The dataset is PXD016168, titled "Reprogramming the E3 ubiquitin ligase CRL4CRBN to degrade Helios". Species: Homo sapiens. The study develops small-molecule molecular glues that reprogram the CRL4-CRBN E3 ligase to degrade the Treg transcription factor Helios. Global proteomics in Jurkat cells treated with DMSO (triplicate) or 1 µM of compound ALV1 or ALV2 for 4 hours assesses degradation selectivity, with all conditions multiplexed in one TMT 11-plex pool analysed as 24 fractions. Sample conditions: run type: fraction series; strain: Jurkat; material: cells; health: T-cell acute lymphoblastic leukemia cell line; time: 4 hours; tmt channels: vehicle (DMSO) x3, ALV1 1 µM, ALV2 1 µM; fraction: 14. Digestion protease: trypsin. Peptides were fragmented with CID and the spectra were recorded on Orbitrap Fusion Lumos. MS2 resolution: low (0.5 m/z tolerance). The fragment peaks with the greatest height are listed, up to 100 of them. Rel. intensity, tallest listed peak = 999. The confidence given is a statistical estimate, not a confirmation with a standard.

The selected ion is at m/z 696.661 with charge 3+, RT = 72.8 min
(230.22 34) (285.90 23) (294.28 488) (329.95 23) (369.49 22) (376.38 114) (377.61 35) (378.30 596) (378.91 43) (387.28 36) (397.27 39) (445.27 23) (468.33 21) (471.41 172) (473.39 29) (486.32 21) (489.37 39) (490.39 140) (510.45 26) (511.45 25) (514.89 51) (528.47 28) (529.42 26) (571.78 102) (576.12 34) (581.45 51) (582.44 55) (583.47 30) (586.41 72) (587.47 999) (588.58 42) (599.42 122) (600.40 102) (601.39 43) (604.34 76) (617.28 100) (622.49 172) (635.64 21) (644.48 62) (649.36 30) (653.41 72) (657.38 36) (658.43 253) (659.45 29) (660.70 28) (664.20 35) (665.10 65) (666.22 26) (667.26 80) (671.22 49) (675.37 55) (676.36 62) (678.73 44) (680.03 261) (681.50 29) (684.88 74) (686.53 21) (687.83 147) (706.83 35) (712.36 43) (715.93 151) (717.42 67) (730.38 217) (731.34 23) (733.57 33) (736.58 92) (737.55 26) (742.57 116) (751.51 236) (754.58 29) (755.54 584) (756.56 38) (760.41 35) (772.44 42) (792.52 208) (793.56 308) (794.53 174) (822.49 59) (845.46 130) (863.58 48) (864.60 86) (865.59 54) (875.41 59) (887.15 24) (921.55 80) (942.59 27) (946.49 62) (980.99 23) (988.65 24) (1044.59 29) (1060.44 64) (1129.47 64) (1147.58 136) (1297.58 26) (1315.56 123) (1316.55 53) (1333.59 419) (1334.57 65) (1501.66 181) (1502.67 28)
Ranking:
  AEDEGDLDTNSWPAPNK[TMT6plex] 0.99
Modifications: a TMT 6/10/11-plex tag on K17; Chemical formula: C86[13C]4H135N22[15N]O34; Monoisotopic mass: 2086.9646 Da; Matched intensity: 68%; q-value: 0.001; From protein: Nonsense-mediated mRNA decay factor SMG8 (SMG8, Q8ND04); Species: Homo sapiens
Peaks accounted for: y3(2+) (294.28), y1 (376.38), y5(2+) (378.30), b4 (445.27), y6(2+) (471.41), y2-NH3 (473.39), y2 (490.39), y7(2+) (514.89), y8(2+) (571.78), y3 (587.47), y3 M+1 (588.58), b6 (617.28), y9(2+) (622.49), y4 (658.43), y4 M+1 (659.45), y10(2+) (680.03), b7-H2O (712.36), b13(2+) (715.93), b7 (730.38), b7 M+1 (731.34), y11(2+) (736.58), b14-H2O(2+) (742.57), b14(2+) (751.51), y5 (755.54), y5 M+1 (756.56), y12(2+) (793.56), y13(2+) (822.49), b8 (845.46), y14(2+) (887.15), b9 (946.49), b10 (1060.44), b11-H2O (1129.47), b11 (1147.58), b12-H2O (1315.56), b12 (1333.59), b12 M+1 (1334.57), b14 (1501.66), b14 M+1 (1502.67)